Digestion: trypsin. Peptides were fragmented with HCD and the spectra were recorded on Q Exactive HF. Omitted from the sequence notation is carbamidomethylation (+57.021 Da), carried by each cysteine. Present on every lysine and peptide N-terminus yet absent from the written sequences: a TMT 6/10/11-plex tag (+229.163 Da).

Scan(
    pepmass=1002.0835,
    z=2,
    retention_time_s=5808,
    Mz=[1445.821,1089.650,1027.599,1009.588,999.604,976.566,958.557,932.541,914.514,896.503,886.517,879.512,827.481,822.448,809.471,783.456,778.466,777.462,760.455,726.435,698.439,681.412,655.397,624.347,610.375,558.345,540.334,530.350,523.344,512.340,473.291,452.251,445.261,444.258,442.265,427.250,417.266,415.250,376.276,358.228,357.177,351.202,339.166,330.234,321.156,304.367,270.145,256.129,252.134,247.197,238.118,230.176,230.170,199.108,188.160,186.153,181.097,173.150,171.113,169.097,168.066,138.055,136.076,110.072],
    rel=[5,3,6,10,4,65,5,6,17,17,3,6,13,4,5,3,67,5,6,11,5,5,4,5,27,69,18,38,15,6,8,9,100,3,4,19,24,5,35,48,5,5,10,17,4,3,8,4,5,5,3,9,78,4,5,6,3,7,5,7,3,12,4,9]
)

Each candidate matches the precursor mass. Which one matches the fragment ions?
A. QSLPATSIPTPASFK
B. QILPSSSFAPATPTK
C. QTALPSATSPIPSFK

QSLPATSIPTPASFK, option A. Matched b and y ions stand at 17 for A, 2 for B and 5 for C.

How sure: 99%
Peaks accounted for: 169.10 PA internal | 171.11 PT-CO internal | 181.10 PT-H2O internal | 199.11 PT internal | 230.17 whole tag | 238.12 PAS-H2O internal | 252.13 PAT-H2O internal | 256.13 PAS internal | 270.15 PAT internal | 330.23 a(1) | 357.18 PATS internal | 358.23 b(1) | 376.28 y(1) | 417.27 a(2) | 427.25 b(2)-H2O | 445.26 b(2) | 523.34 y(2) | 530.35 a(3) | 540.33 b(3)-H2O | 558.35 b(3) | 610.38 y(3) | 655.40 b(4) | 681.41 y(4) | 698.44 a(5) | 726.44 b(5) | 760.46 y(5)-H2O | 778.47 y(5) | 809.47 b(6)-H2O | 827.48 b(6) | 879.51 y(6) | 886.52 a(7) | 896.50 b(7)-H2O | 914.51 b(7) | 958.56 y(7)-H2O | 976.57 y(7) | 999.60 a(8) | 1009.59 b(8)-H2O | 1027.60 b(8) | 1089.65 y(8) | 1445.82 y(12)